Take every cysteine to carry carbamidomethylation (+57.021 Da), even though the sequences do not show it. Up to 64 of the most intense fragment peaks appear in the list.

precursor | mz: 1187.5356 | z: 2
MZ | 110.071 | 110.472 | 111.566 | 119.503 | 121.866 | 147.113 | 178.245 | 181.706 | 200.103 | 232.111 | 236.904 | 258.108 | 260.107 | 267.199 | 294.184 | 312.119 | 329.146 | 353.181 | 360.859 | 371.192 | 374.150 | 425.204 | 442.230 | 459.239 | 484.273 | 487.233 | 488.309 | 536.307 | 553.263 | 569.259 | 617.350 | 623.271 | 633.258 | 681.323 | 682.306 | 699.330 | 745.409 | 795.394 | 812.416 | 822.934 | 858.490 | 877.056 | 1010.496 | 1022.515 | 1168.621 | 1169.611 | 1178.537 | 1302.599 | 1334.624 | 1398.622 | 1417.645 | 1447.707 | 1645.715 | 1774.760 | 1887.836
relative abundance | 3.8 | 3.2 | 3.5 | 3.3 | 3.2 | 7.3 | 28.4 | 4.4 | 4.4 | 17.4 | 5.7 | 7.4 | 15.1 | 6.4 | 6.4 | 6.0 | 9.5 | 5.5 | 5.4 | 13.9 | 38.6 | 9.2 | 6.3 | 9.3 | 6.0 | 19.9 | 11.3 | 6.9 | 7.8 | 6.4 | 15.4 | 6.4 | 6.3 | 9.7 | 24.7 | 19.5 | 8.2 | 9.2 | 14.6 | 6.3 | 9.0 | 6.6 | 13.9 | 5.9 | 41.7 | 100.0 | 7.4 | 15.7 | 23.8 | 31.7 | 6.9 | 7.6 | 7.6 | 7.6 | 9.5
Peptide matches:
* CVNIIENNDYEGCKEEFLK - 99%
Modifications: only the fixed ones; Molecular formula: C101H156N26O36S2; Precursor mass error: -2.1 ppm; Explained intensity: 25%; Neutral mass: 2373.057 Da; Residues the ladder does not order: C1-V2, N7-D9, Y10-E11, G12-E15, E16-L18
Ions assigned:
y1+: 147.113
y4+: 536.307
y8+: 1010.496
y10+: 1302.599
y13+: 1645.715
y14+: 1774.760
y15+: 1887.836
b2+: 260.107
b3+: 374.150
b4+: 487.233
a2+: 232.111
a4+: 459.239
precursor-H2O++: 1178.537

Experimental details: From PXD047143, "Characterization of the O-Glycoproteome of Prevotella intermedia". The sample is from Prevotella intermedia ATCC 25611 = DSM 20706. Prevotella intermedia was fractionated into membrane, soluble, detergent-extracted inner membrane and outer membrane vesicle samples to characterise its O-glycoproteome. Some membrane and vesicle samples were partially deglycosylated with trifluoromethanesulfonic acid. Proteins were separated by SDS-PAGE into 12 gel segments, digested and analysed by LC-MS/MS. Cells lysed and fractionated; SDS-PAGE into 12 gel segments, in-gel trypsin digestion; Dionex UHPLC with Orbitrap Fusion Lumos, FAIMS, HCD/CID/ETD/EThcD. Sample conditions: strain: ATCC 25611. The proteins underwent trypsin digestion. What were the spectra measured on? Orbitrap Fusion Lumos.